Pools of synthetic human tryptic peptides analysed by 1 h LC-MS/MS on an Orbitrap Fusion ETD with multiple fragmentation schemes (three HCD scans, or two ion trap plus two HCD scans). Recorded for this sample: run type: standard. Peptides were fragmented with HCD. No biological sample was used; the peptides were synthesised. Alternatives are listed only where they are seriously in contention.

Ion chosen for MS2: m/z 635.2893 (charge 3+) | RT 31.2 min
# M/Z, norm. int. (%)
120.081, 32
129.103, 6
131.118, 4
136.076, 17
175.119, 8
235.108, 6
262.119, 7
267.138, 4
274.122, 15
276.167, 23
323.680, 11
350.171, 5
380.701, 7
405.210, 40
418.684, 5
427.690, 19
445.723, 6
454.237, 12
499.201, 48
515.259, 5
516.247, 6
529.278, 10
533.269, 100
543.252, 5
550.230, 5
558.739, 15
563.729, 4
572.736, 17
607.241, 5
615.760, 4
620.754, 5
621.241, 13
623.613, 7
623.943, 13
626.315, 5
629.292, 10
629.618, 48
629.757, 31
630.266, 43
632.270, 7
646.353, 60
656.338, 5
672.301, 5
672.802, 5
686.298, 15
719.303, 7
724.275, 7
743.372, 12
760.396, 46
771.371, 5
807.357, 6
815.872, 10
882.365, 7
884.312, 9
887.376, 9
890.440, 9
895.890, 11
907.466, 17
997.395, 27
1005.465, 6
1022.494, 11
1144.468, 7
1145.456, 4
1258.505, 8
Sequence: IC[Carbamidomethyl]KDDSYDFNLQETR
ID confidence: secure, 99%
Modifications: carbamidomethylation on C2
Molecular formula: C80H122N22O30S
Share of listed intensity explained: 78%
Peak assignments:
175.12	y1+
276.17	y2+
405.21	y3+
533.27	y4+
267.14	y4++
646.35	y5+
323.68	y5++
760.40	y6+
380.70	y6++
907.47	y7+
454.24	y7++
1022.49	y8+
815.87	y13++
895.89	y14++
274.12	b2+
632.27	b5+
719.30	b6+
882.37	b7+
997.40	b8+
499.20	b8++
1144.47	b9+
572.74	b9++
1258.51	b10+
629.76	b10++
686.30	b11++
515.26	y4-H2O+
516.25	y4-NH3+
743.37	y6-NH3+
890.44	y7-NH3+
445.72	y7-NH3++
1005.47	y8-NH3+
807.36	y13-NH3++
887.38	y14-NH3++
563.73	b9-H2O++
620.75	b10-H2O++
621.24	b10-NH3++
629.62	precursor-NH3+++
262.12	int(FN)
120.08	F immonium
136.08	Y immonium